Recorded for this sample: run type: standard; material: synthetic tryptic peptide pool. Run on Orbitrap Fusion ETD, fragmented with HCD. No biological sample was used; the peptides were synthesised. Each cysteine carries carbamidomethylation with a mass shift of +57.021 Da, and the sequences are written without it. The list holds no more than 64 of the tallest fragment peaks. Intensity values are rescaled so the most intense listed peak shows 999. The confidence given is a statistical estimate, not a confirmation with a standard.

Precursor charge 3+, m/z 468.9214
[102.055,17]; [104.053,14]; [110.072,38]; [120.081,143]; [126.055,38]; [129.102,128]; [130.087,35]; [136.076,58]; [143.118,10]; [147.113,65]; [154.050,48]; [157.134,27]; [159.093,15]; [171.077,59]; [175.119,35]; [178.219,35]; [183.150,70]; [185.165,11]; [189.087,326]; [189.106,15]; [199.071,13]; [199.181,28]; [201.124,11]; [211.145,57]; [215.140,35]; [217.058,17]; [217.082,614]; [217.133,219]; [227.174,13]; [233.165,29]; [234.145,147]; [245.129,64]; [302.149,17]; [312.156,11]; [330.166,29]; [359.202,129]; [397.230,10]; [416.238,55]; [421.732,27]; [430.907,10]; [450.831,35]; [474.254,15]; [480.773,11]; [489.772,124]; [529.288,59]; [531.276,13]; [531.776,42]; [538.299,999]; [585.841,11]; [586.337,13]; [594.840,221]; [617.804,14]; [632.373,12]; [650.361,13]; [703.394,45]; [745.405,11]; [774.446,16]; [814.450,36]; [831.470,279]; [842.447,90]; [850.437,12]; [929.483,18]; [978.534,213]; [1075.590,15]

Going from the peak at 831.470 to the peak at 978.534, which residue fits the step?
Gap 147.064: phenylalanine (F), residue mass 147.068.

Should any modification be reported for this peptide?
None to report.

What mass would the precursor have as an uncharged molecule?
Neutral mass = 3 × (m/z − 1.00728) = 1403.742 Da.

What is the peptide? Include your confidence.
SELPFGAARLESK
Confidence: near certain

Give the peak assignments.
147.113 is y(1); 234.145 is y(2); 632.373 is y(5); 774.446 is y(7); 831.470 is y(8); 416.238 is y(8)++; 978.534 is y(9); 489.772 is y(9)++; 1075.590 is y(10); 538.299 is y(10)++; 359.202 is y(10)+++; 594.840 is y(11)++; 217.082 is b(2); 330.166 is b(3); 929.483 is b(9); 129.102 is y(1)-H2O; 130.087 is y(1)-NH3; 529.288 is y(10)-H2O++; 650.361 is y(12)-H2O++; 199.071 is b(2)-H2O; 312.156 is b(3)-H2O; 189.087 is a(2); 183.150 is int(LP-CO); 211.145 is int(LP); 217.133 is int(PF-CO); 245.129 is int(PF); 302.149 is int(PFG); 102.055 is immonium E; 120.081 is immonium F